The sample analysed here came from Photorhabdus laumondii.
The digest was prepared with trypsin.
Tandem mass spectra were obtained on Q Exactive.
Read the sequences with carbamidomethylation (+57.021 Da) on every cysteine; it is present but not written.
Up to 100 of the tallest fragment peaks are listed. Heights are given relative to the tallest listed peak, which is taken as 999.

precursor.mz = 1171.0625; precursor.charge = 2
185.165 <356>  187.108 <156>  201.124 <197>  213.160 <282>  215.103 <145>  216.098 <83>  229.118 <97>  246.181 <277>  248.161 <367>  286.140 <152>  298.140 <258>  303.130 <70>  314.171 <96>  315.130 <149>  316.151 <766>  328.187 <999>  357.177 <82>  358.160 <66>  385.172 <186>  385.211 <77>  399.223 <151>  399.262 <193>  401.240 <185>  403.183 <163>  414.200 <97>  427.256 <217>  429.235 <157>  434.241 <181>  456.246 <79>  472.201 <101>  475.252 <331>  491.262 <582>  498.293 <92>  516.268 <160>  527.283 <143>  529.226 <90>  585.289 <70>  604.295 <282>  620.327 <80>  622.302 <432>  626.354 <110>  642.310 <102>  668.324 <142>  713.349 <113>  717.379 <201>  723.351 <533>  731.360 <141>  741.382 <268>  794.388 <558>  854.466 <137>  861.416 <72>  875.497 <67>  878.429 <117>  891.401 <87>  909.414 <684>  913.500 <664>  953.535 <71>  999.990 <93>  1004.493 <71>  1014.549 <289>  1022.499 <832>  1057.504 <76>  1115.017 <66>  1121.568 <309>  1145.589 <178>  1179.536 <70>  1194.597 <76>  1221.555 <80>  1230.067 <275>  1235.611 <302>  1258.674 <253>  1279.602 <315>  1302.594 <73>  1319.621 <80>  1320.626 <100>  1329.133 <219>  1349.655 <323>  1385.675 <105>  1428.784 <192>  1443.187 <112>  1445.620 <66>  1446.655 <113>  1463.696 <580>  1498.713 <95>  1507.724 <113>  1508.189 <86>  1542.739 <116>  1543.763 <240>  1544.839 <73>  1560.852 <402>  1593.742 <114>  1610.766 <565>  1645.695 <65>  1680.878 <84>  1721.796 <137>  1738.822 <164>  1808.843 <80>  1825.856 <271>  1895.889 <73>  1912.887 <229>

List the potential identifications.
#1 LSDLSSQFNNNVLDATMGWTK (confident)

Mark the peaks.
1022.499  y9
316.151  b3
909.414  y8
491.262  y4
1463.696  y13
1610.766  y14
794.388  y7
723.351  y6
622.302  y5
248.161  y2
1349.655  y12
1121.568  y10
1235.611  y11
604.295  y5-H2O
1825.856  y16
298.140  b3-H2O
1912.887  y17
201.124  b2
401.240  a4
434.241  y3
1738.822  y15
403.183  int. SDLS
516.268  b5
429.235  b4
399.223  int. VLDA
731.360  b7
1721.796  y15-NH3
878.429  b8
1593.742  y14-NH3
713.349  b7-H2O
1320.626  b12+i
229.118  int. DL
891.401  y8-H2O
216.098  int. SQ
1808.843  y16-NH3
1319.621  b12
1302.594  b12-NH3
1004.493  y9-H2O
585.289  b6-H2O
303.130  int. SSQ
Further peaks fit a co-eluting peptide: LVDVAQDLVVTEDDCGTHDGILMTPVIEGGDVK, charge 3, m/z 1170.90; its peaks: b2 213.160, y2 246.181, b3 328.187, b4 427.256, y5 475.252, b5 498.293, b6 626.354, y7 717.379, b7 741.382, b8 854.466, y9 913.500, b9 953.535, y10 1014.549, y11 1145.589, y12 1258.674, y14 1428.784, y16 1680.878